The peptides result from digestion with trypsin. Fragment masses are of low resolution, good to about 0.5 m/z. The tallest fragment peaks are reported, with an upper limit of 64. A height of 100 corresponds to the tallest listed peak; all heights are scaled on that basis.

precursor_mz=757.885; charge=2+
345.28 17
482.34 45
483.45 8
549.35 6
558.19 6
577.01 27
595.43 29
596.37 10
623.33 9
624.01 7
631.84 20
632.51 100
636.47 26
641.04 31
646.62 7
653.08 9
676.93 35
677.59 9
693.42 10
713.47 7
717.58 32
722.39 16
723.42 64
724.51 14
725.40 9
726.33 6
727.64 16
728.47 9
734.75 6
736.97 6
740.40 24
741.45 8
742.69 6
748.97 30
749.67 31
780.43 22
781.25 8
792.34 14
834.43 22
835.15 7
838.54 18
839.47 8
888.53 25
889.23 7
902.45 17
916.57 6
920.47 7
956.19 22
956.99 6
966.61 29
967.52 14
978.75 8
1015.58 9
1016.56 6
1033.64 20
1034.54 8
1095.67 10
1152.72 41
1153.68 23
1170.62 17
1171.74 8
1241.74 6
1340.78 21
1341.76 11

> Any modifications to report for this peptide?
None to report.

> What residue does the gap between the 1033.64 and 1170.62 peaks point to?
Observed 136.98, residue mass 137.06, matched to histidine (H).

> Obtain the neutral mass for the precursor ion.
Taking the proton mass 1.00728 off the m/z and then multiplying by 2 gives 1513.755 Da.

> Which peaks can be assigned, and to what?
y3: 345.28
y4: 482.34
y4 iso1: 483.45
b5: 549.35
y10^2+ or b10-18^2+: 577.01
y5: 595.43
y5 iso1: 596.37
y11^2+: 641.04
y12-18^2+: 713.47
y12^2+: 722.39
y6: 723.42
y6 iso1: 724.51
prec-18^2+: 748.97
b7: 792.34
y7: 838.54
y7 iso1: 839.47
b8-18: 902.45
b8: 920.47
y8: 966.61
y8 iso1: 967.52
b9-18: 1015.58
b9: 1033.64
b9 iso1: 1034.54
y9: 1095.67
y10: 1152.72
y10 iso1: 1153.68
b10: 1170.62
b10 iso1: 1171.74
b11: 1241.74
b12: 1340.78
b12 iso1: 1341.76

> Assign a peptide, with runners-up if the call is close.
AYQGEQDKLHAVR
Estimated confidence: very high

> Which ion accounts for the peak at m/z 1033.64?
Peak at m/z 1033.64, assigned b9: the first 9 residues (AYQGEQDKL), charge 1+.

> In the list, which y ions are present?
y3, y4, y5, y6, y7, y8, y9, y10, y11 and y12.

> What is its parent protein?
Dihydrodipicolinate reductase N-terminal domain-containing protein (CHLRE_16g656300v5, A8J8G6), residues 279 to 291.